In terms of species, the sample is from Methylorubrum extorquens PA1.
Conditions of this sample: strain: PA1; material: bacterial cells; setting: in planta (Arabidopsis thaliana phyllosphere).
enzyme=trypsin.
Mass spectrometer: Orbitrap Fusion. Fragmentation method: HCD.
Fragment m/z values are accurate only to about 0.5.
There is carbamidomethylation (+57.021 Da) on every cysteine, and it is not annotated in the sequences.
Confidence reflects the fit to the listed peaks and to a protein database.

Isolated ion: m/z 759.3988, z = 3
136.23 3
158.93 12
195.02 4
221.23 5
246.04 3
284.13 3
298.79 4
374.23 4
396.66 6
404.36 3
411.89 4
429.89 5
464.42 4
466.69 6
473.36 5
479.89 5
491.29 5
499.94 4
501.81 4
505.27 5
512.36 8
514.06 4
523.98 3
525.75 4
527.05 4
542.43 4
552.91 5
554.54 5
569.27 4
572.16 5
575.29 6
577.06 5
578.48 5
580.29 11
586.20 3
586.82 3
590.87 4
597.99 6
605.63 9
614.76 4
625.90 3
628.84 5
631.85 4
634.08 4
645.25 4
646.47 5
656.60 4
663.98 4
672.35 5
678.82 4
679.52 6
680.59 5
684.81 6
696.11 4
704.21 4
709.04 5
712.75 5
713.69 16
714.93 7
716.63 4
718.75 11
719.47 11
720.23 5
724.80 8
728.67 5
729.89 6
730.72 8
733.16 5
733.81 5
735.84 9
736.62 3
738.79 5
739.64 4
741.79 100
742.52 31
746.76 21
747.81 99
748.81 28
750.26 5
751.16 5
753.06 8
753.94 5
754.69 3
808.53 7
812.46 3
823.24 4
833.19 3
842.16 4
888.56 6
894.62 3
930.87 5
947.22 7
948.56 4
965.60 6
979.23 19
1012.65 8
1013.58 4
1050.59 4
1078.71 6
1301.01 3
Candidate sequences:
#1 YGVPPGPLLAIWGM(ox)ETGFGAVK [99%]
Mass error: +1.5 ppm | Share of listed intensity explained: 9% | Bonds covered: 10 of 21 | Observed mass: 2275.175 Da | Stretches of unproven order: Y1-G2, P4-L9, G13-M14, G17-F18, G19-K22
Fragment annotation: 221.23: b2; 374.23: y4; 578.48: y6; 679.52: y7; 808.53: y8; 894.62: b9; 965.60: b10; 979.23: y19++; 1012.65: y10; 1013.58: y10 isotope; 1078.71: b11